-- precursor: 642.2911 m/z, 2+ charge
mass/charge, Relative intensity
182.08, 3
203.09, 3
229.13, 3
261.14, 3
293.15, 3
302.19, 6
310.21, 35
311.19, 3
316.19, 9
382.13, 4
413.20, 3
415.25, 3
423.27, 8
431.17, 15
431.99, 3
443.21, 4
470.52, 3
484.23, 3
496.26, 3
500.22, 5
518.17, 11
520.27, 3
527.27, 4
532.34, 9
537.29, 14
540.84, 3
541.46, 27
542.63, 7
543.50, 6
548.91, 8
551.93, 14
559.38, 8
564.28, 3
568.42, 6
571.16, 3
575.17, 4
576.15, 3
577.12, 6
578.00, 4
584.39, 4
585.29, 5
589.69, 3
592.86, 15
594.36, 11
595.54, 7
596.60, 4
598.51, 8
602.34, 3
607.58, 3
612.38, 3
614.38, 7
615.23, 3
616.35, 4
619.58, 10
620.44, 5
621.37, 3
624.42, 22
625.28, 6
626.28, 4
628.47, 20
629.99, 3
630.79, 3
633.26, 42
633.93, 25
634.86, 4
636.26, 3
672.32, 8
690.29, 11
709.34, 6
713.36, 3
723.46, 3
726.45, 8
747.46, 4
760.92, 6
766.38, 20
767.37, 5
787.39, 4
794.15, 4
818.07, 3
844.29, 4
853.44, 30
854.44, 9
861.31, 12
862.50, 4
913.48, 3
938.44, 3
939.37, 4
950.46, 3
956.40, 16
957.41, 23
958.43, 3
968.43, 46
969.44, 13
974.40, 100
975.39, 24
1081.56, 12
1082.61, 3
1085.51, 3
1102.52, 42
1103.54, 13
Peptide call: SDIDSGDGNIKY (almost certain, 99%)
Modified residues: none; Elemental formula: C53H82N14O23; Error: -0.1 ppm; Matched intensity: 67%; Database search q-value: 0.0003; Taxon: Homo sapiens; Termini: one end was not made by the enzyme; Order not fixed by the main ion series: S1-D2
Assignments: 974.40 b10, 968.43 y9, 633.26 precursor-H2O++, 1102.52 b11, 310.21 y2, 853.44 y8, 541.46 y10++, 975.39 b10 isotope, 957.41 b10-NH3, 766.38 y7, 956.40 b10-H2O, 431.17 b4, 537.29 y4, 551.93 b11++, 969.44 y9 isotope, 1103.54 b11 isotope, 1081.56 y10, 861.31 b9, 594.36 y5, 690.29 b7, 518.17 b5, 854.44 y8 isotope, 532.34 y10-H2O++, 316.19 b3, 672.32 b7-H2O, 423.27 y3, 709.34 y6, 767.37 y7 isotope, 500.22 b5-H2O, 862.50 b9 isotope, 575.17 b6, 844.29 b9-NH3, 1082.61 y10 isotope, 413.20 b4-H2O, 950.46 y9-H2O, 1085.51 b11-NH3, 182.08 y1, 203.09 b2, 431.99 b4 isotope, 958.43 b10-NH3 isotope, 293.15 y2-NH3, 520.27 y4-NH3

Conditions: The biological source of the sample is Homo sapiens. Sample conditions: method: Orbitrap Fusion Lumos, chymotrypsin digest, CID. Cleaved with chymotrypsin. Fragmentation by CID. Fragments were measured at unit resolution, so match them within 0.5 m/z.